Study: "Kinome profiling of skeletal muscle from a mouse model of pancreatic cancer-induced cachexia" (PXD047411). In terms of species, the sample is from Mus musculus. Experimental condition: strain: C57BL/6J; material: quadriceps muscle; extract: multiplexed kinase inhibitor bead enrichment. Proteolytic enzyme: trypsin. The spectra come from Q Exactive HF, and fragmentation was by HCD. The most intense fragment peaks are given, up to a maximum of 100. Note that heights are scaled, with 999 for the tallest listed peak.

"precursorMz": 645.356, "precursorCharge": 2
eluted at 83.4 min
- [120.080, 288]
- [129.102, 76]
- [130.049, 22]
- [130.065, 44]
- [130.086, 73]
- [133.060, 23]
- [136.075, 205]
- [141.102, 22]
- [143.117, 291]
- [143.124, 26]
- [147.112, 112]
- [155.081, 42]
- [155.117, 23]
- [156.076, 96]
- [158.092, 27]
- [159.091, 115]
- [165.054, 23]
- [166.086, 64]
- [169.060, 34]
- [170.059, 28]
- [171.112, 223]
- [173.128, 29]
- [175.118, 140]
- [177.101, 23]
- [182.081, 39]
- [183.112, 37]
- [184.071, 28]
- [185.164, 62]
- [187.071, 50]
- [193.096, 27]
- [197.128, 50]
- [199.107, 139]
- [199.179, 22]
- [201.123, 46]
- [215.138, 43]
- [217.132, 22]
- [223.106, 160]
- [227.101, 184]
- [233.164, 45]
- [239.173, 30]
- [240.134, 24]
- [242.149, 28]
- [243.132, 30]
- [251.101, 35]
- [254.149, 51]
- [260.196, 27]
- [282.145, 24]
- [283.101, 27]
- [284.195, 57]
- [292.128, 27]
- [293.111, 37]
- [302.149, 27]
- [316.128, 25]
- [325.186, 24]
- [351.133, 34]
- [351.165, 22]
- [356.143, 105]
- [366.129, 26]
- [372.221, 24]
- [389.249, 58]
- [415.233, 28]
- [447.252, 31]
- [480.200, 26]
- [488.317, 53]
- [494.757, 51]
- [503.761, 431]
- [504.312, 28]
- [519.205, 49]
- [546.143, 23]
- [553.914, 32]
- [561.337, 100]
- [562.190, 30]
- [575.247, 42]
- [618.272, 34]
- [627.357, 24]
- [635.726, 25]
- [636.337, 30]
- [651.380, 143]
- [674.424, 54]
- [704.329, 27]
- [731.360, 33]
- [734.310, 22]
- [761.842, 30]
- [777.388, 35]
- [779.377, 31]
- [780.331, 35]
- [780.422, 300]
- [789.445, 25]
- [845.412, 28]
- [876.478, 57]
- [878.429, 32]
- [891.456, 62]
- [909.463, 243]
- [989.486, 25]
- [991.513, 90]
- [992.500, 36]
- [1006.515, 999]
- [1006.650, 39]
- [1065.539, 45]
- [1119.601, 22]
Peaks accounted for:
175.12 → y1 +R
389.25 → y3 +LT
488.32 → y4 +V
651.38 → y5 +Y
780.42 → y6 +E
909.46 → y7 +E
1006.52 → y8 +P
503.76 → y8++
1119.60 → y9 +I
171.11 → b2 +GI
284.20 → b3 +I
158.09 → y1-NH3
372.22 → y3-NH3
891.46 → y7-H2O
989.49 → y8-NH3
494.76 → y8-H2O++
143.12 → a2
197.13 → internal-LT-H2O
199.11 → internal-PE-CO
215.14 → internal-LT
227.10 → internal-PE
293.11 → internal-EY
356.14 → internal-PEE
519.21 → internal-PEEY
618.27 → internal-PEEYV
731.36 → internal-PEEYVL
136.08 → imm(Y)
Candidates, best first:
  GIIPEEYVLTR (confidence 99%)
Monoisotopic mass: 1288.7027 Da; Explained intensity: 56%; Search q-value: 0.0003; Species: Mus musculus